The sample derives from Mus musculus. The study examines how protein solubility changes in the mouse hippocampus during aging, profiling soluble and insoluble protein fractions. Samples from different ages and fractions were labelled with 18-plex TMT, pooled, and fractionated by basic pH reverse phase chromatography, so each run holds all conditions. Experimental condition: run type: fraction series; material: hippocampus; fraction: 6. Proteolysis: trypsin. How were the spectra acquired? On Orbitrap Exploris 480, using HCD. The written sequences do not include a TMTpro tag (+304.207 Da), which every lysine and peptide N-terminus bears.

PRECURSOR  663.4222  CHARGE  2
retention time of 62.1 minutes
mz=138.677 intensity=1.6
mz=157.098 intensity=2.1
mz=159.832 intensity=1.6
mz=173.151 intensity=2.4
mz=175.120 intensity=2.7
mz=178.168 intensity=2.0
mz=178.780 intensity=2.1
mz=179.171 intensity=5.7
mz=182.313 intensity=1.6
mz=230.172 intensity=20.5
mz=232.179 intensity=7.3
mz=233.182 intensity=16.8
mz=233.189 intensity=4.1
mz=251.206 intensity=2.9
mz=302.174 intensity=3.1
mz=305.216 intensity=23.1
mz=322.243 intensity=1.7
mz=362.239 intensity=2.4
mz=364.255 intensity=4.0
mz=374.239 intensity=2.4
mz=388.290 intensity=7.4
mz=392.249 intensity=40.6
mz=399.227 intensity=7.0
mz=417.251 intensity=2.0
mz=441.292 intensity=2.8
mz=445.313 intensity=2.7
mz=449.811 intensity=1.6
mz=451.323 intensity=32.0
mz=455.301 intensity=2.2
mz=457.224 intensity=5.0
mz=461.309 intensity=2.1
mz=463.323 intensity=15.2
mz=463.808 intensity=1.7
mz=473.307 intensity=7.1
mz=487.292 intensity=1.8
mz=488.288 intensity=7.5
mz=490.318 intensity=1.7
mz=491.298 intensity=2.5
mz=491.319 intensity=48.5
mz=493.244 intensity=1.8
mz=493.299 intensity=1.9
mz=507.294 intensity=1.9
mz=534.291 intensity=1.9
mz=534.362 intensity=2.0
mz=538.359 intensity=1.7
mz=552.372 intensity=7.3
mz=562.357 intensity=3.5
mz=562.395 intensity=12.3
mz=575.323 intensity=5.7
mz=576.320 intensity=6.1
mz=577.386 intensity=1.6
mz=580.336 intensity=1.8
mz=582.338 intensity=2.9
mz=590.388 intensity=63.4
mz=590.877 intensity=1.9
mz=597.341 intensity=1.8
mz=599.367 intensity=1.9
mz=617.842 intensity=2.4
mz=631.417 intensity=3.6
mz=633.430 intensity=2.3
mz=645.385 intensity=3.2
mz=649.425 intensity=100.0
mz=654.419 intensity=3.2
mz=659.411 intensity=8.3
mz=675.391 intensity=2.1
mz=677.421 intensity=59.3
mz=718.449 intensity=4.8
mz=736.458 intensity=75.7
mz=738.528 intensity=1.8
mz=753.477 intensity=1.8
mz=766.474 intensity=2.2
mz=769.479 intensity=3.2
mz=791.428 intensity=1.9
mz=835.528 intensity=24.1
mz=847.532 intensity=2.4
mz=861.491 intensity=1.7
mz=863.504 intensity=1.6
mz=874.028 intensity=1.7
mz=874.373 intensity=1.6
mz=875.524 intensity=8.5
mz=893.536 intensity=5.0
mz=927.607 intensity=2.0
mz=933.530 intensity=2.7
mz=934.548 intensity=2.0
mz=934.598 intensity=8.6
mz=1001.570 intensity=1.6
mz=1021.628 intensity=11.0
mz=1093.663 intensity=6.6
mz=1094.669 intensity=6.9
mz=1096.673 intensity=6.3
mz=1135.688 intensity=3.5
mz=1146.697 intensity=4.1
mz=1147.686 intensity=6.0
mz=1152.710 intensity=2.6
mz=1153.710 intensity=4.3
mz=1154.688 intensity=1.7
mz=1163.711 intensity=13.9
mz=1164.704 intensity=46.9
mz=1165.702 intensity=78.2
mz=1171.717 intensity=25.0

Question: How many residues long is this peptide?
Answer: Residue count: 7.

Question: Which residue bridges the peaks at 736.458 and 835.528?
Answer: Gap of 99.070 observed, consistent with residue mass 99.068 for valine (V).

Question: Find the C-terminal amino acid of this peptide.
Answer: Lysine, written K.

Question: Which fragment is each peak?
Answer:
y_1 +K 451.323
y_2 +T 552.372
y_3 +P 649.425
y_4 +S 736.458
y_5 +V 835.528
y_6 +V 934.598
b_1 +S 392.249
b_2 +V 491.319
b_3 +V 590.388
b_4 +S 677.421
b_6 +PT 875.524
y_2-H2O 534.362
y_3-H2O 631.417
y_4-H2O 718.449
b_2-H2O 473.307
b_4-H2O 659.411
a_1 364.255
a_2 463.323
a_3 562.395
a_6 847.532
precursor-H2O++ 654.419
intact tag 305.216

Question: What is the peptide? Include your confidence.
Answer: SVVSPTK, probability 99%

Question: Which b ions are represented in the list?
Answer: b1, b2, b3, b4 and b6.

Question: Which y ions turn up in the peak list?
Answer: y1, y2, y3, y4, y5 and y6.